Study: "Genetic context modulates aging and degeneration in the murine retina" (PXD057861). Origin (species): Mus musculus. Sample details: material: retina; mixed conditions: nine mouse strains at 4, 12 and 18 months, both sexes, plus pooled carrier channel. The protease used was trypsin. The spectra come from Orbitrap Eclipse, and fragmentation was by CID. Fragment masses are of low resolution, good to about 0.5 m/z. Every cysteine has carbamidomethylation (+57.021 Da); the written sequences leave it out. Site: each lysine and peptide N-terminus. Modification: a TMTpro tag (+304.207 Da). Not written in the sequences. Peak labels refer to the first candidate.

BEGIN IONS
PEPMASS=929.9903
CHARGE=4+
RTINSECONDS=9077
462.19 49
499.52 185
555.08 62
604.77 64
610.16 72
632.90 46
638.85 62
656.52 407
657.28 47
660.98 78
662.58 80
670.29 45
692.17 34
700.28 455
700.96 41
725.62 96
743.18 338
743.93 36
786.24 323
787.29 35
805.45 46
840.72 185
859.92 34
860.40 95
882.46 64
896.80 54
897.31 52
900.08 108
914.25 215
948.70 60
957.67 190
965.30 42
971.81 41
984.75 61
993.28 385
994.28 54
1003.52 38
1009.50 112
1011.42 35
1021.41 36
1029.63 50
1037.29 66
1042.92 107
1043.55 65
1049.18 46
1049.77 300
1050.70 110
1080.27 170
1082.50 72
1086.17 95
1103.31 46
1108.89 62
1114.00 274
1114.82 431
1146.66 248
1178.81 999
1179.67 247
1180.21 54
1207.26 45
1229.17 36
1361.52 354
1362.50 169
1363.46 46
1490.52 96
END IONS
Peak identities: {"y4": 462.19, "y6 +TE": 692.17, "y7 +L": 805.45, "y9 +SE": 1021.41, "y13": 1361.52, "y14 +E": 1490.52, "b3^2 +FLK": 499.52, "b6^2 +PLI": 660.98, "b7^2 +E": 725.62, "b9^2 +TE": 840.72, "b10^2 +F": 914.25, "b11^2 +S": 957.67, "b12^2 +A": 993.28, "b13^2 +L": 1049.77, "b14^2 +E": 1114.00, "b15^2 +E": 1178.81, "y9-18": 1003.52, "y13 isotope": 1362.50}
Best match: FLKPLIETEFSALEEPGGESELTESLQD
How sure: 99%
Elemental formula: C154[13C]14H264N32[15N]4O57 | Error: +2.8 ppm | Explained intensity: 43% | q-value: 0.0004 | Taxon: Mus musculus | Precursor neutral mass: 3715.932 Da | Residues the ladder does not order: F1-K3, P4-I6, T8-E9, P16-E19, S20-E21, T23-E24, S25-D28